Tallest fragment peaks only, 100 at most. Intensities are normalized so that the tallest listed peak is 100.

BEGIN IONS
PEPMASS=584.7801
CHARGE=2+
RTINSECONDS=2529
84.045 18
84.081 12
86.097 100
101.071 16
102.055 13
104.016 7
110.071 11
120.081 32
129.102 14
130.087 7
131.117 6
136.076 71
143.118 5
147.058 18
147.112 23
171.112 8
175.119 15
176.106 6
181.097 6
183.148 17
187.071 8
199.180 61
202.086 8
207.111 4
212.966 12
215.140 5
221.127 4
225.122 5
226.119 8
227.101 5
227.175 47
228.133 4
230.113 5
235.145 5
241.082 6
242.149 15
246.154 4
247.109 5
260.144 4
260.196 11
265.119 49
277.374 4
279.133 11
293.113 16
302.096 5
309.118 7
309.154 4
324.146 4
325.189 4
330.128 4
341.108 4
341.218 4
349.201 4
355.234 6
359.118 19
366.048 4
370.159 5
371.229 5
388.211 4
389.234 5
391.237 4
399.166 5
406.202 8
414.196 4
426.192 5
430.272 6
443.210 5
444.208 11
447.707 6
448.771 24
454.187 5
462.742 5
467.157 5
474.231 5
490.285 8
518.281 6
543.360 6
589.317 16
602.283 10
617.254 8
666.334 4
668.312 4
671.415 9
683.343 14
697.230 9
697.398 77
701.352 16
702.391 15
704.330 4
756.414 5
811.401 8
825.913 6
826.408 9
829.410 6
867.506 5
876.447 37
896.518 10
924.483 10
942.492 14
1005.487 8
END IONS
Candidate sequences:
- YEC[Propionamide]LAEEIK (high, 99%)
Elemental formula: C51H81N11O18S
Precursor mass error: -2.2 ppm
Protein match: DnaJ heat shock protein family (Hsp40) member C13 (DNAJC13, A0AAA9SZH0)
Organism: Bos taurus
Precursor neutral mass: 1167.546 Da
Fragment annotation:
* 84.045 = Imm-E-H2O
* 84.081 = Imm-K-NH3
* 86.097 = Imm-L/I
* 102.055 = Imm-E
* 129.102 = y1-H2O
* 130.087 = y1-NH3
* 136.076 = Imm-Y
* 147.112 = y1
* 260.196 = y2
* 265.119 = a2
* 293.113 = b2
* 330.128 = internal AEE
* 371.229 = y3-H2O
* 389.234 = y3
* 443.210 = internal LAEE
* 467.157 = b3
* 518.281 = y4
* 589.317 = y5
* 876.447 = y7
* 1005.487 = y8

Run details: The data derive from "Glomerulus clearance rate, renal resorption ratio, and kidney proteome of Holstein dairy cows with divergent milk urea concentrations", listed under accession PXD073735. Species of origin: Bos taurus. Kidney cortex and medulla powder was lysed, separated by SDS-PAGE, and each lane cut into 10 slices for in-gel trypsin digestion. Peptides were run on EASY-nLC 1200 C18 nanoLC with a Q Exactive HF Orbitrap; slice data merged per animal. The sample: strain: German Holstein; material: kidney cortex and medulla; medium: total mixed ration, 15% crude protein. Peptides were produced with trypsin as the protease. What were the spectra measured on? Q Exactive HF.